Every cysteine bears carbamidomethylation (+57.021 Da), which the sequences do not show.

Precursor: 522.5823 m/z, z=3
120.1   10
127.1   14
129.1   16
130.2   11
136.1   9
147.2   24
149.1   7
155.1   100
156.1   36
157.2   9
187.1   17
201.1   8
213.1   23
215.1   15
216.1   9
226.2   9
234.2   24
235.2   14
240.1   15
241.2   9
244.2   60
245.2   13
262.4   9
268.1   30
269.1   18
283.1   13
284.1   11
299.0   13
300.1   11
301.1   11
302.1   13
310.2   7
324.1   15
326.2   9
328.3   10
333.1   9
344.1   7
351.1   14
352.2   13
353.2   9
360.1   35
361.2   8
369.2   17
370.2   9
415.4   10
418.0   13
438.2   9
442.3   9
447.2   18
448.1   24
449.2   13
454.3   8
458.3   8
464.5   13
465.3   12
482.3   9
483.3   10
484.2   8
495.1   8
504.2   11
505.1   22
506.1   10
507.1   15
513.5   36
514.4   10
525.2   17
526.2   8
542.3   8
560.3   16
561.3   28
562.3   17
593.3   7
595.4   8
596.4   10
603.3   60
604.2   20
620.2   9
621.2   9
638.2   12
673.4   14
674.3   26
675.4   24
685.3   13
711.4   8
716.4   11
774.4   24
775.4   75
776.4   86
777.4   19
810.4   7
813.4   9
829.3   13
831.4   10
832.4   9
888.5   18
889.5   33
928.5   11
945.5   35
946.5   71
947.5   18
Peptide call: YCNSLPDIPFDPK, confident, 99%
Modifications: only the fixed ones
Elemental formula: C71H104N16O22S
Theoretical neutral mass: 1564.7232 Da
Precursor error: +1.2 ppm
Explained intensity: 16%
Neutral mass: 1564.725 Da
Stretches of unproven order: Y1-C2, P9-D11
Explained peaks:
- y1, 147.2
- y2, 244.2
- y5, 603.3
- y6, 716.4
- y7, 831.4
- y8, 928.5
- b2, 324.1
- b3, 438.2
- b4, 525.2
- b5, 638.2
- b8(2+), 482.3
- b10-H2O(2+), 595.4
- imm F, 120.1
- imm Y, 136.1
- y5 M+1, 604.2

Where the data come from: The analysed material came from Mus musculus. The enzyme used for digestion was trypsin. Fragmentation used: HCD. The fragment scans are low resolution (about ±0.5 m/z).